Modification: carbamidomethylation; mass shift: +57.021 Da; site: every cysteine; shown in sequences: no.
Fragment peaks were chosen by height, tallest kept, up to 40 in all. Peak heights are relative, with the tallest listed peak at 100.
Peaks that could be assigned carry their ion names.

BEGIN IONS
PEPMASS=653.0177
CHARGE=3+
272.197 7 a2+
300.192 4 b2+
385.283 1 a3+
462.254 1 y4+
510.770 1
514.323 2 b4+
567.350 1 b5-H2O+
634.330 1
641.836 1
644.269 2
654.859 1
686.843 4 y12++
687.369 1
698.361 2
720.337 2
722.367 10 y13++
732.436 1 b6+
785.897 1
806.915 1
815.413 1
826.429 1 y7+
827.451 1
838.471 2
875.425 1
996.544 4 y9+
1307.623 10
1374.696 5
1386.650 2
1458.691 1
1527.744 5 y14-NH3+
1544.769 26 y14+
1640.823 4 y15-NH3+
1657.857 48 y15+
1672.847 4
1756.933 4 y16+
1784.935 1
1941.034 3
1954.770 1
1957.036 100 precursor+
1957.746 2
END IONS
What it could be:
- K(+72.02)VITAFNDGLNHLDSLK - good, 90%
PTMs: lactylation on K1
Elemental formula: C87H141N23O28
Mass error: -0.2 ppm
Cleavages seen: 9 of 16
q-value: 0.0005
Observed mass: 1956.031 Da
Order not shown by the fragments: N7-D8, G9-L10, N11-L13, D14-K17

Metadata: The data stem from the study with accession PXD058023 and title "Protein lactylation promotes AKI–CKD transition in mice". organism=Mus musculus. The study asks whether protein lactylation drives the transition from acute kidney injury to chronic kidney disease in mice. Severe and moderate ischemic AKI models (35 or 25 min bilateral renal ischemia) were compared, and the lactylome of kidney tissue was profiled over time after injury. Experimental condition: material: kidney. Proteins were digested with trypsin. Spectrometer: timsTOF Pro. The peak lists were processed by MaxQuant, which moves fragments of known charge to their 1+ m/z.